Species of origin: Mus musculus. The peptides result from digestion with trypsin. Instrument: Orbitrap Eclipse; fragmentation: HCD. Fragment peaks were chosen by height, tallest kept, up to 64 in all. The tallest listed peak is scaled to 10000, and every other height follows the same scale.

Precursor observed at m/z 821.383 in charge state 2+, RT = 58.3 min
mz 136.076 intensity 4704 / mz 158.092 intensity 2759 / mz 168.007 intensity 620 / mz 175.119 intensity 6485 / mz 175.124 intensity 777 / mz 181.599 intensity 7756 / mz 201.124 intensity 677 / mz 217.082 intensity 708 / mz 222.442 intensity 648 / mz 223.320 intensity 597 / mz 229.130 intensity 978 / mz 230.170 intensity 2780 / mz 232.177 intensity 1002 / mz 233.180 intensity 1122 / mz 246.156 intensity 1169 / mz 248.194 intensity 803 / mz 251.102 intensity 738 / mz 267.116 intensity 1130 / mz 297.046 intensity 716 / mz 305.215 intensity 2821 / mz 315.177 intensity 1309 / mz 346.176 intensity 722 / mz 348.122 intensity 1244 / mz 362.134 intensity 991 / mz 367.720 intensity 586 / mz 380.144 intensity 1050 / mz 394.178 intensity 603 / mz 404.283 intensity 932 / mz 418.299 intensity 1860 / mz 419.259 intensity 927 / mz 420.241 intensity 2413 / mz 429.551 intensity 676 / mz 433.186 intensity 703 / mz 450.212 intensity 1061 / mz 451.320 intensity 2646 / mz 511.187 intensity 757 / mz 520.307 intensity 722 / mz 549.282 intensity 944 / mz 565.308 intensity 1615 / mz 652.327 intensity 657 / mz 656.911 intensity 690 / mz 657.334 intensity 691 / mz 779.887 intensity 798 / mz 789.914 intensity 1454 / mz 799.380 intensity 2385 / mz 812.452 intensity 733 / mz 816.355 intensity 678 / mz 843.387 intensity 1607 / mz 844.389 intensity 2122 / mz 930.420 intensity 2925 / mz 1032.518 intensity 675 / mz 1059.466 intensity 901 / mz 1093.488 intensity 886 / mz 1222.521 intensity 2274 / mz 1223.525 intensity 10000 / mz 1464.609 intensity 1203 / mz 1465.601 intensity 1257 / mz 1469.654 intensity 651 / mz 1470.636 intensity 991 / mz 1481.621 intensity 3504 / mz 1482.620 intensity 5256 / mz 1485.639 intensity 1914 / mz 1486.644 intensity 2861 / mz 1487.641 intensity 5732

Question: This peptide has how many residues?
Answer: Residue count: 11.

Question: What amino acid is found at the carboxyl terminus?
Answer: The residue is arginine (R).

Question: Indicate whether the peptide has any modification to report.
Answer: Yes, it is modified: a TMTpro tag on the N-terminus.

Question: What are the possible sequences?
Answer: [TMTpro]-DYSEMYVTCAR
How sure: very strong, 99%

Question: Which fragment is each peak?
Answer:
ion	m/z
y1	175.119
y2	246.156
y4	450.212
y5	549.282
y7	843.387
y9	1059.466
y10	1222.521
b1	420.241
b4	799.380
b5	930.420
b6	1093.488
y1-NH3	158.092
y2-NH3	229.130
y4-NH3	433.186
b3-H2O	652.327
SEM internal	348.122
YSE-H2O internal	362.134
YSE internal	380.144
MYV internal	394.178
YSEM internal	511.187
Imm-Y	136.076
intact tag	305.215

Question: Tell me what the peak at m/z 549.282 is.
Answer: The peak at m/z 549.282 belongs to y5, i.e. the last 5 residues (VTCAR), charge 1+.

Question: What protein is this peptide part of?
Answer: Regucalcin (Rgn, Q64374), residues 254 to 264.

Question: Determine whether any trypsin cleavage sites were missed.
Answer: None present.

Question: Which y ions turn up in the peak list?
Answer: y1, y2, y4, y5, y7, y9 and y10.